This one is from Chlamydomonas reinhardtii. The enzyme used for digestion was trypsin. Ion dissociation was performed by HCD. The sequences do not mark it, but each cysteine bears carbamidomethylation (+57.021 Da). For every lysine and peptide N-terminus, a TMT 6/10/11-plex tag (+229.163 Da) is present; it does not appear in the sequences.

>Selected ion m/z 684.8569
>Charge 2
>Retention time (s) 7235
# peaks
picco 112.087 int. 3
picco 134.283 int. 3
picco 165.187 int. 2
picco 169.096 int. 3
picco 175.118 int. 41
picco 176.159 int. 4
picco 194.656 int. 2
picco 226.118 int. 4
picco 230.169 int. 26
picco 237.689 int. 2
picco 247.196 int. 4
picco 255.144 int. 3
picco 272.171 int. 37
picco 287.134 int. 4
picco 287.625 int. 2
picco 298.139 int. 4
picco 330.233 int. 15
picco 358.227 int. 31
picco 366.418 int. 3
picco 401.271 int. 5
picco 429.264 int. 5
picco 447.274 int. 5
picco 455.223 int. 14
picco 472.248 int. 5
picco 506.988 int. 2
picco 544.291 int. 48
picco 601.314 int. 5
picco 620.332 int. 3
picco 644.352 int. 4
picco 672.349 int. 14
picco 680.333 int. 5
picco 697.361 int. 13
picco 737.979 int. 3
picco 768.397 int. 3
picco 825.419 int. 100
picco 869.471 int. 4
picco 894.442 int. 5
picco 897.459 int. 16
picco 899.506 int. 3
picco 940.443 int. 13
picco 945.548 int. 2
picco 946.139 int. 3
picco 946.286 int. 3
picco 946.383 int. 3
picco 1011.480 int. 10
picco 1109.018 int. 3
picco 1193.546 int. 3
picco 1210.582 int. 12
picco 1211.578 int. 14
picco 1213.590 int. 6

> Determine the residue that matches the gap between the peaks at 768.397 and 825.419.
Measured gap 57.022 versus residue mass 57.021: a match to glycine (G).

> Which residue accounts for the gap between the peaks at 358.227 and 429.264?
The match is alanine (A): gap 71.037, residue mass 71.037.

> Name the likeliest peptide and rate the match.
1. QADGAPGAPAER: 99%

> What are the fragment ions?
{"imm. R-NH3": 112.087, "AP internal": 169.096, "y1": 175.118, "GAP internal": 226.118, "tag ion": 230.169, "y2-NH3": 287.134, "PAE internal": 298.139, "a1": 330.233, "b1": 358.227, "a2": 401.271, "b2": 429.264, "y4-NH3": 455.223, "y4": 472.248, "b3": 544.291, "b4": 601.314, "a5": 644.352, "b5": 672.349, "y7-NH3": 680.333, "y7": 697.361, "y8": 768.397, "y9": 825.419, "a8": 869.471, "b8": 897.459, "y10": 940.443, "y11": 1011.480}

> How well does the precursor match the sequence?
A theoretical m/z of 684.8571 puts the error at -0.3 ppm.